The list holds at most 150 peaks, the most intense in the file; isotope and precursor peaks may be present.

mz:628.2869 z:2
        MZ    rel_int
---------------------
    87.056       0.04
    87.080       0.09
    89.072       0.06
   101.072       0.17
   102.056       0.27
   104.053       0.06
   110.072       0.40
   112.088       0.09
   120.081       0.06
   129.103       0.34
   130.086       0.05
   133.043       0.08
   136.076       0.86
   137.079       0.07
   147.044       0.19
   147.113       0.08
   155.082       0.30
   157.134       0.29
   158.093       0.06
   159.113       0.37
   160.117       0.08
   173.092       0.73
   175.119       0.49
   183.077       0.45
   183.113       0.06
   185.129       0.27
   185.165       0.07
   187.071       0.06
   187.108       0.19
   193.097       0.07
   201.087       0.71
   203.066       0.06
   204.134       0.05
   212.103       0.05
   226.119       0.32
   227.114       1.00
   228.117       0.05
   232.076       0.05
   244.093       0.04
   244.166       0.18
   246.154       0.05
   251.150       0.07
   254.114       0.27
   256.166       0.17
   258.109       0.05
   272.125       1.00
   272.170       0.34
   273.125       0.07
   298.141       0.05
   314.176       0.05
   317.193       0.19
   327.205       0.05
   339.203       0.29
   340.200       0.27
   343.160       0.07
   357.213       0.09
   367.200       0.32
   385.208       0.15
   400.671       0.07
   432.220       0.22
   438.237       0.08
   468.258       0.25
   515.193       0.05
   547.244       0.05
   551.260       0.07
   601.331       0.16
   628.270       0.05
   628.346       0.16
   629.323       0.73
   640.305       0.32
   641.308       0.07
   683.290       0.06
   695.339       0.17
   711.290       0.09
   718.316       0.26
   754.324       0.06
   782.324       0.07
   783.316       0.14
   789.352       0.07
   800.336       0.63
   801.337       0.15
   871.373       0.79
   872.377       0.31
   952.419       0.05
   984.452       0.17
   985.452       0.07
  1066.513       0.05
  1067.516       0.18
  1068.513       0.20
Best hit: EAALAC[+57.0215]GDGAIHA
Probability: 90%
Modifications: carbamidomethylation on C6
Elemental formula: C51H82N16O19S
Monoisotopic mass: 1254.5663 Da
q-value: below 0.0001
Neutral mass: 1254.559 Da
Order taken from the database: E1-A2, G7-D8, G9-A10, H12-A13
Annotation: 272.125: b3 | 227.114: y2 | 871.373: y9 | 173.092: a2 | 201.087: b2 | 800.336: y8 | 183.077: b2-H2O | 110.072: Imm-H | 640.305: y7 | 367.200: b4-H2O | 872.377: y9 M+1 | 157.134: int(AL-CO) | 185.129: int(AL) | 254.114: b3-H2O | 340.200: y3 | 102.056: a1 | 468.258: y5 | 984.452: y10 | 256.166: int(AAL) | 385.208: b4 | 801.337: y8 M+1 | 357.213: a4 | 133.043: Imm-C(cam) | 438.237: b5-H2O | 251.150: int(IH) | 985.452: y10 M+1 | 400.671: y8^2+ | 782.324: y8-H2O | 273.125: b3 M+1 | 641.308: y7 M+1 | 327.205: int(AALA) | 228.117: y2 M+1 | 232.076: int(AC[+57.0215]) | 244.093: int(DGA)

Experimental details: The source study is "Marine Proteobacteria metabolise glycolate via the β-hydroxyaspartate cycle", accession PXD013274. In terms of species, the sample is from Paracoccus denitrificans PD1222. Digested with trypsin. These spectra were measured on Q Exactive.